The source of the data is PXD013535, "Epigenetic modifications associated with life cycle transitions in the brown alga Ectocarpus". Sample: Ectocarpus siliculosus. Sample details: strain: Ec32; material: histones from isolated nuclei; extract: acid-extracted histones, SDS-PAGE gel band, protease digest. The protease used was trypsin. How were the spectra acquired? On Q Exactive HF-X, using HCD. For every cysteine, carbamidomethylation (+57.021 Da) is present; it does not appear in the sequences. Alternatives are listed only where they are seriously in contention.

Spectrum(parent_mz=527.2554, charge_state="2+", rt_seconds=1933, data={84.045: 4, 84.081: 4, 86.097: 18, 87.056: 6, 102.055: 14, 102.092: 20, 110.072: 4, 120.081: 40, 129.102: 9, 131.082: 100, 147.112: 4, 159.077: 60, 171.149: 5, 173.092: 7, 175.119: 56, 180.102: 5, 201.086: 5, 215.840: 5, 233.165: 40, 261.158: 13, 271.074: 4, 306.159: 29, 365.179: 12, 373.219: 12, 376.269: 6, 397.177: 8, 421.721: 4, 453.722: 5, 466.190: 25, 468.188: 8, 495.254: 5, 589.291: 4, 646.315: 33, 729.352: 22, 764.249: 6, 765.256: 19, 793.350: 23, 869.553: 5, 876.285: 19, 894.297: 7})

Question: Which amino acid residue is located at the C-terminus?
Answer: Arginine, R.

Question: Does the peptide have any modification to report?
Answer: Reportable modification: yes; oxidation on M3.

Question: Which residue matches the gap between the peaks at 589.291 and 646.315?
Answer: Difference 57.024, in line with glycine (G) (residue mass 57.021).

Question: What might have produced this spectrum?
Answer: FLM[+15.9949]GSEPTR
Probability: 99%
Other possibilities: nothing close

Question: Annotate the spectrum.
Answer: imm E-H2O = 84.045; imm L/I = 86.097; imm E = 102.055; imm F = 120.081; y1 = 175.119; a2 = 233.165; b2 = 261.158; y7-CH4SO 2+ = 365.179; y3 = 373.219; y7 2+ = 397.177; y8-CH4SO 2+ = 421.721; y8 2+ = 453.722; prec-CH4SO 2+ = 495.254; y5 = 589.291; y6 = 646.315; y7-CH4SO = 729.352; y7 = 793.350